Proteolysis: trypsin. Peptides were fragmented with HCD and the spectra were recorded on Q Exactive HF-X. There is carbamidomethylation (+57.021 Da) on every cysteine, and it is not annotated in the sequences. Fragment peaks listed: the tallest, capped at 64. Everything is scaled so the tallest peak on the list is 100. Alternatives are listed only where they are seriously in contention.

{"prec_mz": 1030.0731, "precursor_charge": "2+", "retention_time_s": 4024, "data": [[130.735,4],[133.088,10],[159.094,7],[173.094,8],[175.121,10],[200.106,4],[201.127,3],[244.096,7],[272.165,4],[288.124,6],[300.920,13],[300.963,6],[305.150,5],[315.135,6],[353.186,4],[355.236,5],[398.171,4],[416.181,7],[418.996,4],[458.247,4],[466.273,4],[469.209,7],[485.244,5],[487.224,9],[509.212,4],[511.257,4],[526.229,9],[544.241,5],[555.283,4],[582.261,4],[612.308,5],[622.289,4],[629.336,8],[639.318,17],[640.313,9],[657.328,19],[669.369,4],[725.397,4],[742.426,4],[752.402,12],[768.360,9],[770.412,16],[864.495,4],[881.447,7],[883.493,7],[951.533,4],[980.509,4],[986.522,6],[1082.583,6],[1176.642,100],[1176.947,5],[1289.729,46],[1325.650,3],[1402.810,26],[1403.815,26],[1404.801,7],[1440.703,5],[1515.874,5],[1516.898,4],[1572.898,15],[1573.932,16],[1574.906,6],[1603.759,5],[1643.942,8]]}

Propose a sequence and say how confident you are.
TADQAGLIIPVVISVYEDR
Chance of being right: 0.99

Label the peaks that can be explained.
y10+ (1176.642) | y11+ (1289.729) | y12+ 13C (1403.815) | y12+ (1402.810) | b7+ (657.328) | b7-H2O+ (639.318) | b8+ (770.412) | y14+ (1572.898) | b8-H2O+ (752.402) | y1+ (175.121) | b5+ (487.224) | b7-NH3+ (640.313) | b6-H2O+ (526.229) | y6+ (768.360) | y15+ (1643.942) | b2+ (173.094) | a7+ (629.336) | b4+ (416.181) | b9+ (883.493) | internal-DQ (244.096) | b5-H2O+ (469.209) | y7+ (881.447) | b3+ (288.124) | internal-ADQ (315.135) | internal-AGLI (355.236) | b6+ (544.241) | y13+ (1515.874) | y8+ (980.509) | internal-QA (200.106) | b4-H2O+ (398.171) | y4+ (582.261)
Another precursor seems to contribute: TVAWYDNEMSYTAQLIR [z=2] - b2+ (201.127) | b3+ (272.165) | b4+ (458.247) | y8+ (951.533) | y9+ (1082.583) | y12+ (1440.703) | y13+ (1603.759)